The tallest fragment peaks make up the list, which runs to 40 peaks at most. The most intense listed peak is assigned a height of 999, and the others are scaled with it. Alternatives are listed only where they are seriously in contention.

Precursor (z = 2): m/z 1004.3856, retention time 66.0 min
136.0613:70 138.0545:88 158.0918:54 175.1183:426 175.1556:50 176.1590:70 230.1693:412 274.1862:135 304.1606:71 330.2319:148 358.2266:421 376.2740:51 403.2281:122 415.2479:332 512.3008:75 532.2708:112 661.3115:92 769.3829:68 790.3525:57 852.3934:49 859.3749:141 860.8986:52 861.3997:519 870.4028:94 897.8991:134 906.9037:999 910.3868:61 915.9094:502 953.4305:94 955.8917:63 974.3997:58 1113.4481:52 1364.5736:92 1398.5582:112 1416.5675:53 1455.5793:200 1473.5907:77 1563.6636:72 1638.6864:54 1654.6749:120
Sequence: (tmt)-QGPPC(cam)S(ph)DS(ph)EEEVER
Match probability: 0.99
PTMs: a TMT 6/10/11-plex tag on the N-terminus, carbamidomethylation on C5, phosphorylation on S6 and phosphorylation on S8 | Formula: C71[13C]4H121N20[15N]O37P2S | Monoisotopic mass: 2006.7533 Da | Bond coverage: 10 of 13 | Organism: Homo sapiens | Order taken from the database: P4-C5, S6-S8
Peak identities:
* 175.12 = y1 +R
* 304.16 = y2 +E
* 403.23 = y3 +V
* 532.27 = y4 +E
* 661.31 = y5 +E
* 790.35 = y6 +E
* 358.23 = b1 +(tmt)-Q
* 415.25 = b2 +G
* 512.30 = b3 +P
* 769.38 = b5 +PC(cam)
* 158.09 = y1-NH3
* 859.37 = y7-H3PO4
* 974.40 = y8-H3PO4
* 953.43 = b7-H3PO4
* 330.23 = a1
* 230.17 = intact tag

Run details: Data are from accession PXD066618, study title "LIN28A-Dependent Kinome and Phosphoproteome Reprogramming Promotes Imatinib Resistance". The origin of the sample is Homo sapiens. The sample: material: cells; medium: IMDM with GlutaMAX and 10% fetal bovine serum; extract: pSer/pThr phosphopeptides (Ti4+-IMAC). The proteins were cleaved with trypsin. Precursors were fragmented using HCD; instrument: Q Exactive Plus.